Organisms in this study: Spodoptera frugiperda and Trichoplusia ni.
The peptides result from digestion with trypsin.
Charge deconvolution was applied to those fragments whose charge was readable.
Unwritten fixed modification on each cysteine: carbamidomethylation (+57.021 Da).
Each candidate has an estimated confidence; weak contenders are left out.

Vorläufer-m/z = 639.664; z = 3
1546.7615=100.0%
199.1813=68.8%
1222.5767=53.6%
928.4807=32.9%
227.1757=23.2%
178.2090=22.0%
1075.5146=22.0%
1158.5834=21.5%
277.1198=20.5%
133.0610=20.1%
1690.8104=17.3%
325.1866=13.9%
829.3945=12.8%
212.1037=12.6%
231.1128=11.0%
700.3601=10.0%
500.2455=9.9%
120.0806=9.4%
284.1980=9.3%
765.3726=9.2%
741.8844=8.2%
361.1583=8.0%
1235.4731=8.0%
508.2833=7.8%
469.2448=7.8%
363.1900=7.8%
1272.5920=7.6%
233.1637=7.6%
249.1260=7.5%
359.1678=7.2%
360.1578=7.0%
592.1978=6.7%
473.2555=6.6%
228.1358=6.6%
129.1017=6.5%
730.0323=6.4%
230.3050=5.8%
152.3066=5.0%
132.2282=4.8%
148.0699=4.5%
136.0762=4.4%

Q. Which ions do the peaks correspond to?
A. immonium F (120.0806) | y1-H2O+ (129.1017) | a2+ (199.1813) | internal PN (212.1037) | b2+ (227.1757) | internal NL (228.1358) | b3+ (284.1980) | internal PNL (325.1866) | y3+ (363.1900) | y4+ (500.2455) | y6+ (700.3601) | y13-NH3++ (765.3726) | y7+ (829.3945) | y8+ (928.4807) | y9+ (1075.5146) | y10-CH4SO+ (1158.5834) | y10+ (1222.5767) | y13+ (1546.7615) | y15+ (1690.8104)

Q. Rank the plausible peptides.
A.
1) LLGSPNLFM(ox)VETVHSEK, 99%

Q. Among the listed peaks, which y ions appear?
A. y3, y4, y6, y7, y8, y9, y10, y13 and y15.